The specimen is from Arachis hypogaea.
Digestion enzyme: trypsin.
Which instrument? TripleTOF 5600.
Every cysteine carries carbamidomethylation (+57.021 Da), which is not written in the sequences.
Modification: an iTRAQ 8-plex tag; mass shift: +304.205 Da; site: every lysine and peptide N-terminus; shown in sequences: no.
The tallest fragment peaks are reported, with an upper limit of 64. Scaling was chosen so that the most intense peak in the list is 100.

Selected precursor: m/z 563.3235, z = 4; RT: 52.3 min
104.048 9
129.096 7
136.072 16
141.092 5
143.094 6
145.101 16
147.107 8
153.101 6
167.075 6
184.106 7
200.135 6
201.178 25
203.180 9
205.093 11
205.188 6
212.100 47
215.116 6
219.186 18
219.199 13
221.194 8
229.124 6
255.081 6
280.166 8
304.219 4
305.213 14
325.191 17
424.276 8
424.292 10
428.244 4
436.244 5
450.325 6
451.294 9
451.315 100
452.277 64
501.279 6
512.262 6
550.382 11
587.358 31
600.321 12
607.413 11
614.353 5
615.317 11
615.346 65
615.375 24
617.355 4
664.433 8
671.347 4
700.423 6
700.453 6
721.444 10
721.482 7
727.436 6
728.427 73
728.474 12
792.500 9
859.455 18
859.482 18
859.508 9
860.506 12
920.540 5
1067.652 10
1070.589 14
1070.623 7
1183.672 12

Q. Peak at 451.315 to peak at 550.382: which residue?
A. A difference of 99.067 is observed; it matches valine (V), residue mass 99.068.

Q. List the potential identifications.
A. {"FYIMPNIFGAAGGGVK": 0.99}

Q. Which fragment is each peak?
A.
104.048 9 unknown
129.096 7 unknown
136.072 16 unknown
141.092 5 unknown
143.094 6 unknown
145.101 16 unknown
147.107 8 unknown
153.101 6 unknown
167.075 6 unknown
184.106 7 unknown
200.135 6 unknown
201.178 25 unknown
203.180 9 unknown
205.093 11 unknown
205.188 6 unknown
212.100 47 unknown
215.116 6 unknown
219.186 18 unknown
219.199 13 unknown
221.194 8 unknown
229.124 6 unknown
255.081 6 unknown
280.166 8 unknown
304.219 4 unknown
305.213 14 whole tag
325.191 17 unknown
424.276 8 unknown
424.292 10 a1+
428.244 4 unknown
436.244 5 unknown
450.325 6 unknown
451.294 9 unknown
451.315 100 y1+
452.277 64 b1+
501.279 6 unknown
512.262 6 unknown
550.382 11 y2+
587.358 31 a2+
600.321 12 unknown
607.413 11 y3+
614.353 5 unknown
615.317 11 unknown
615.346 65 b2+
615.375 24 unknown
617.355 4 unknown
664.433 8 y4+
671.347 4 unknown
700.423 6 a3+
700.453 6 unknown
721.444 10 y5+
721.482 7 unknown
727.436 6 unknown
728.427 73 b3+
728.474 12 unknown
792.500 9 y6+
859.455 18 unknown
859.482 18 b4+
859.508 9 unknown
860.506 12 unknown
920.540 5 y8+
1067.652 10 unknown
1070.589 14 unknown
1070.623 7 unknown
1183.672 12 b7+

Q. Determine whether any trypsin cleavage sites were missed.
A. No, none.

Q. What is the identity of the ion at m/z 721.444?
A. Identity of m/z 721.444: y5+ - the last 5 residues (GGGVK), charge 1+.

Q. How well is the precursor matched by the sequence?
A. Calculated m/z 563.3196 implies an error of +7.0 ppm.